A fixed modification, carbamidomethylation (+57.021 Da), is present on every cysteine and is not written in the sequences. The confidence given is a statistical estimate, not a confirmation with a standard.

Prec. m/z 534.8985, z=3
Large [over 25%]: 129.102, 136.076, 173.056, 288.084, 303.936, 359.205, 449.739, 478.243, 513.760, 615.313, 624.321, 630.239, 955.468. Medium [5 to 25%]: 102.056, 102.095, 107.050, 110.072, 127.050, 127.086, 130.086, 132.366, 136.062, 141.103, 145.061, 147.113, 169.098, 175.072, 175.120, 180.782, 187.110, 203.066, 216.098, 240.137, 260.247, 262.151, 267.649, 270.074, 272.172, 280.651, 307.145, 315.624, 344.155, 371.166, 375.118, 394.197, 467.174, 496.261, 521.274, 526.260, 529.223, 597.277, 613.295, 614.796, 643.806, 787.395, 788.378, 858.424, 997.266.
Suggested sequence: N(deam)GDSSDAPAYGAHPSR, 98%
Modifications: deamidation on N1
Molecular formula: C65H95N21O27
Theoretical neutral mass: 1601.6706 Da
Intensity explained: 52%
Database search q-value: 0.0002
From protein: Torsin-1A-interacting protein 1 (Tor1aip1, Q921T2)
Protein positions: 36-51
Organism: Mus musculus
Observed mass: 1601.674 Da
Order not shown by the fragments: N1-G2, S5-D6, G11-A12
Peak identities: 110.072 -> imm H, 136.076 -> imm Y, 141.103 -> int AP-CO, 145.061 -> a2, 169.098 -> int AP, 173.056 -> b2, 175.072 -> int SS, 175.120 -> y1, 203.066 -> int DS, 240.137 -> int APA, 262.151 -> y2, 270.074 -> b3-H2O, 288.084 -> b3, 359.205 -> y3, 375.118 -> b4, 394.197 -> y7++, 478.243 -> y9++, 496.261 -> y4, 513.760 -> y10++, 529.223 -> p-NH3+++, 597.277 -> int PAYGAH, 614.796 -> y12++, 624.321 -> y6, 787.395 -> y7, 858.424 -> y8, 955.468 -> y9

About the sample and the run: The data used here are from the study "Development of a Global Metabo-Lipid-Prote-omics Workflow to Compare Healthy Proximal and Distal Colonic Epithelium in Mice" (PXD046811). Sample: Mus musculus. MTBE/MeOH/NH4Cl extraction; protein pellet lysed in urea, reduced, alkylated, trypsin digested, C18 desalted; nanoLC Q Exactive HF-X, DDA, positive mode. Sample conditions: genotype: wild type; health: healthy. Proteins were proteolysed with trypsin. Fragment spectra were generated by HCD and measured on Q Exactive HF-X.